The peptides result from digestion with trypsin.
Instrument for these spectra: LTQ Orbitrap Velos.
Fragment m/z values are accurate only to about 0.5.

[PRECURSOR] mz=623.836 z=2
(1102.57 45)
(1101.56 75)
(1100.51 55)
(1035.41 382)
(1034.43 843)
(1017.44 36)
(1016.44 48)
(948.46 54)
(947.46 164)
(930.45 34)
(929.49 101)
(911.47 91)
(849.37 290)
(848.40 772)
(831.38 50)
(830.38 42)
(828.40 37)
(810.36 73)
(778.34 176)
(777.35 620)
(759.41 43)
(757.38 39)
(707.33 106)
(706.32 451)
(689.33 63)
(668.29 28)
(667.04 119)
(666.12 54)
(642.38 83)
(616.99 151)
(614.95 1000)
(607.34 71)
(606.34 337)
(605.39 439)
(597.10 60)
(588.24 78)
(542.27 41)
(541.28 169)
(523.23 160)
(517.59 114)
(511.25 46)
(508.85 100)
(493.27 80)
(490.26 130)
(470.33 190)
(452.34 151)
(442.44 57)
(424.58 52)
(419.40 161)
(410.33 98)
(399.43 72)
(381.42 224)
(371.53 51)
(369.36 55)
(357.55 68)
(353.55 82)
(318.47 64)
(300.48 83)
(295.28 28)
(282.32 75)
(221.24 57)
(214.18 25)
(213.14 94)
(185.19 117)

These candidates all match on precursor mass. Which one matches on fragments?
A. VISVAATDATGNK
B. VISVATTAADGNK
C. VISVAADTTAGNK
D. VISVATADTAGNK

Option A. Matched b and y ions: 22 for A, 13 for B, 18 for C and 17 for D.

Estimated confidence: 0.99
Annotated peaks: y4 419.40 | y5 490.26 | y6 605.39 | y7 706.32 | y8 777.35 | y9 848.40 | y10 947.46 | y11 1034.43 | b2 213.14 | b5 470.33 | b6 541.28 | b7 642.38 | b8 757.38 | b9 828.40 | b10 929.49 | b12 1100.51 | y6-NH3 588.24 | y7-NH3 689.33 | y8-H2O 759.41 | y9-H2O 830.38 | y9-NH3 831.38 | y11-H2O 1016.44 | y11-H2O²⁺ 508.85 | b5-H2O 452.34 | b6-H2O 523.23 | b9-H2O 810.36 | b10-H2O 911.47 | a2 185.19 | prec-H2O²⁺ 614.95 | b6+i 542.27 | y7+i 707.33 | y8+i 778.34 | y9+i 849.37 | y10+i 948.46 | y11+i 1035.41